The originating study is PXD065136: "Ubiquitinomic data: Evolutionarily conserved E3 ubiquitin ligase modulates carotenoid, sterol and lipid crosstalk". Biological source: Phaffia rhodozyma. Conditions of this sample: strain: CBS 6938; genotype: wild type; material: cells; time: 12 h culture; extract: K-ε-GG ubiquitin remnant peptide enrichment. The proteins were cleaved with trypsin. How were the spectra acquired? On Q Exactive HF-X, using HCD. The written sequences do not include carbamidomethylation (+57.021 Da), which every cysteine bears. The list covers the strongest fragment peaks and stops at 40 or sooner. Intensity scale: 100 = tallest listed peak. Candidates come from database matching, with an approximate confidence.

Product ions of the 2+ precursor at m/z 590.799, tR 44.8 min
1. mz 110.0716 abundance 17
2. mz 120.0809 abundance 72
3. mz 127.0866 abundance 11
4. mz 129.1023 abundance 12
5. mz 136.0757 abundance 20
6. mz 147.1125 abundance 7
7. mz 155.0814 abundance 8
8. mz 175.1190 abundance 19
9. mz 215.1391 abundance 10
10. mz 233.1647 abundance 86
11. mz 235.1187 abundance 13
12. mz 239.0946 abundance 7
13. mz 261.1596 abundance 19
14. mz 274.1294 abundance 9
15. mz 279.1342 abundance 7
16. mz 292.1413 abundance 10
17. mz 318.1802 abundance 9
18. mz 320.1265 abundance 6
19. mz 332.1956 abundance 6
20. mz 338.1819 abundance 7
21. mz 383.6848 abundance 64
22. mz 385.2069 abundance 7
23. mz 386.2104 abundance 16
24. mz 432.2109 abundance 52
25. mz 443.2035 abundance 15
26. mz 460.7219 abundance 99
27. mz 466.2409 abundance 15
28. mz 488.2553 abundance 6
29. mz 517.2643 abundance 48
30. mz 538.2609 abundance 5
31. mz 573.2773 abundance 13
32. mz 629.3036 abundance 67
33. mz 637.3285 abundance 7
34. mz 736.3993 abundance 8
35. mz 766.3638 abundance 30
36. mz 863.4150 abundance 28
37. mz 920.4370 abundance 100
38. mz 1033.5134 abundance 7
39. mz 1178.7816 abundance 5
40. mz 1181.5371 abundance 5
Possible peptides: {"FLGPHYQYR": "99%"}
Modifications: none
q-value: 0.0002
Protein: Delta 12 fatty acid desaturase (A0A0F7STI1)
Order taken from the database: none
Marked peaks:
175.1190 y1
338.1819 y2
466.2409 y3
629.3036 y4
766.3638 y5
383.6848 y5++
863.4150 y6
432.2109 y6++
920.4370 y7
460.7219 y7++
1033.5134 y8
517.2643 y8++
261.1596 b2
318.1802 b3
233.1647 a2
127.0866 GP-CO internal
155.0814 GP internal
235.1187 PH internal
292.1413 GPH internal
110.0716 imm. H
120.0809 imm. F
136.0757 imm. Y